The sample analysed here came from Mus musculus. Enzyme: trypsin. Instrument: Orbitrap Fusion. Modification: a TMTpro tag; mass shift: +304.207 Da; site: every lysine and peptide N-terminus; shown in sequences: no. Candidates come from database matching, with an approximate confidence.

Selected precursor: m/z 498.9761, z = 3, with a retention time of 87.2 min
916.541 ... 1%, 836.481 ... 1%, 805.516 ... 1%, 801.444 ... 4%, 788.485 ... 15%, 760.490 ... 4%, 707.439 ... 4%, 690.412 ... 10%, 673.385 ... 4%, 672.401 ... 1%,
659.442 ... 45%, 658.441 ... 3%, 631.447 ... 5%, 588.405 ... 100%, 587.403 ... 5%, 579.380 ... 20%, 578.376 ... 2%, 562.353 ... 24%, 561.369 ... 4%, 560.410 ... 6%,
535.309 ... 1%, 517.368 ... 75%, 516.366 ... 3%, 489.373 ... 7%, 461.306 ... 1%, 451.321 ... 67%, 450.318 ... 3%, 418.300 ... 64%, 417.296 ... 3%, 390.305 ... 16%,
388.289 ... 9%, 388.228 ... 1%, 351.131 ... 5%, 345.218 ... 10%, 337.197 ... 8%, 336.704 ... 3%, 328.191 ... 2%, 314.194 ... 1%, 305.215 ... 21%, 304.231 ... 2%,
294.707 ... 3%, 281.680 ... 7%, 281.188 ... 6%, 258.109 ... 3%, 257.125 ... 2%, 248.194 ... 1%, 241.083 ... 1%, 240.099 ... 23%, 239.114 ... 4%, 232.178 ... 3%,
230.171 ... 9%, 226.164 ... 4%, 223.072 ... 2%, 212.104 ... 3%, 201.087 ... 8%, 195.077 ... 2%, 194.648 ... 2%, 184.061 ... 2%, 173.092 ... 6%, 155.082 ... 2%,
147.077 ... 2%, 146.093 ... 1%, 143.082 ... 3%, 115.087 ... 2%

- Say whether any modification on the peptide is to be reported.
  No.

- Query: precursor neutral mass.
  1493.906 Da, which is the difference m/z − 1.00728 multiplied by 3.

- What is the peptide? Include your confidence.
  LVAAEQQK, 0.99

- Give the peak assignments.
  588.405 is b3, 517.368 is b2, 451.321 is y1, 418.300 is b1, 659.442 is b4, 562.353 is y2-NH3, 240.099 is internal-EQ-H2O, 305.215 is cleaved tag, 579.380 is y2, 390.305 is a1, 788.485 is b5, 690.412 is y3-NH3, 201.087 is internal-AE, 489.373 is a2, 281.680 is y2-NH3++, 560.410 is a3, 173.092 is internal-AE-CO, 631.447 is a4, 561.369 is y2-H2O, 760.490 is a5, 707.439 is y3, 226.164 is y1++, 258.109 is internal-EQ, 143.082 is internal-AA, 115.087 is internal-AA-CO, 257.125 is internal-QQ, 916.541 is b6, 836.481 is y4

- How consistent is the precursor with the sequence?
  From the calculated m/z, 498.9760, an error of +0.1 ppm follows.

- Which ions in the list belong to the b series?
  b1, b2, b3, b4, b5 and b6.